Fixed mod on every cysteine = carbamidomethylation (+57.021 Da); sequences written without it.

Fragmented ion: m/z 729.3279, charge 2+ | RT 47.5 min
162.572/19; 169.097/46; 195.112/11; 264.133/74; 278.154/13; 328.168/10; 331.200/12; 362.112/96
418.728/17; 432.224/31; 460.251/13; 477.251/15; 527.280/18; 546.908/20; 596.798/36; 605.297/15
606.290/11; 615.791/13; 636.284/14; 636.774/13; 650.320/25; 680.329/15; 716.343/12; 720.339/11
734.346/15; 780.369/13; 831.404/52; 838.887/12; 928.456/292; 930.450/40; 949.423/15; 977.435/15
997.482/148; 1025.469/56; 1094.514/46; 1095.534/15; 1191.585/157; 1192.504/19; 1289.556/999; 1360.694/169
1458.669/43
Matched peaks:
mz,ion
1289.556,y11
928.456,y8
1191.585,y11-H3PO4
997.482,y9-H3PO4
362.112,int. PPS(+79.97)
831.404,y7
169.097,b2
1094.514,y10-H3PO4
432.224,b5-H3PO4
1192.504,y10
477.251,y4
734.346,y6
680.329,prec-H3PO4^2+
636.284,y11-H2O^2+
278.154,y2
636.774,y11-NH3^2+
716.343,y6-H2O
195.112,int. PP
606.290,y5
What it could be:
1) PAPPS(+79.97)PPQEAQMK: high, 99%
Modifications: phosphorylation on S5 | Error: -0.6 ppm | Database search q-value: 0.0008 | Protein match: U5 small nuclear ribonucleoprotein TSSC4 (tssc4, A0A6P6PQZ8) | Location: 116-128 | Order taken from the database: P1-A2, P4-S5, A10-Q11, M12-K13

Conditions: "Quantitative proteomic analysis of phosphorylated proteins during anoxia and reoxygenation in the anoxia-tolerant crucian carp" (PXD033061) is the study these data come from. Source organism: Carassius carassius. Conditions of this sample: material: brain; extract: phosphopeptides (TiO2 enrichment). Protein cleavage by trypsin. The instrument used was Q Exactive.